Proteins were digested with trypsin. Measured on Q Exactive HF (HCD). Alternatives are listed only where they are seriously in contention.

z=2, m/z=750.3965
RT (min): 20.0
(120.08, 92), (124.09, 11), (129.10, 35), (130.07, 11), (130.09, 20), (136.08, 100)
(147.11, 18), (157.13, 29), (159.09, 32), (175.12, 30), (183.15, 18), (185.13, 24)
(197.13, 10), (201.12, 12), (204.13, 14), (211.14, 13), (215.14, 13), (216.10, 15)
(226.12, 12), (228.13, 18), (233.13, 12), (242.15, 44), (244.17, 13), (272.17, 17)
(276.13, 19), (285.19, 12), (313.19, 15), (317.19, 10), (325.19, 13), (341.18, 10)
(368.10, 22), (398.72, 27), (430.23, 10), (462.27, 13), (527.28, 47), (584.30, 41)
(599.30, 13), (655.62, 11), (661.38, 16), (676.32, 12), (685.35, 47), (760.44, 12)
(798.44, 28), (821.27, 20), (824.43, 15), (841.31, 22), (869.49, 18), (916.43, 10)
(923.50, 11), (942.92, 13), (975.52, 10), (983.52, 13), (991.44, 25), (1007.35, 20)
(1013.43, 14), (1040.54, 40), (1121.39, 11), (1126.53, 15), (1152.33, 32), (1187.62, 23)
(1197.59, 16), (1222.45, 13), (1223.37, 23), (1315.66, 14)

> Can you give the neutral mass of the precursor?
Result 1498.778 Da; calc: (m/z − 1.00728) × 2.

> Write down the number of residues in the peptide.
16 residues long.

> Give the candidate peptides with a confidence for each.
1. ALGAFGNALTGPPEGK (prob. 0.99)

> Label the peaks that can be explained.
Imm-F at 120.08; y5+ at 527.28; y7+ at 685.35; b3+ at 242.15; y6+ at 584.30; y11+ at 1040.54; y1-H2O+ at 129.10; a2+ at 157.13; y8+ at 798.44; b2+ at 185.13; y12+ at 1187.62; y1-NH3+ at 130.09; internal-GAF at 276.13; y1+ at 147.11; b4+ at 313.19; y14+ at 1315.66; y2+ at 204.13; y10+ at 983.52; a4+ at 285.19; y4+ at 430.23

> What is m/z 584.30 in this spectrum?
The peak at m/z 584.30 belongs to y6+, i.e. the last 6 residues (GPPEGK), charge 1+.

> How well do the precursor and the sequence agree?
m/z (calc) = 750.3963; error = +0.3 ppm.

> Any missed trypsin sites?
Missed sites: 0.

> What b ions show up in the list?
b2, b3 and b4.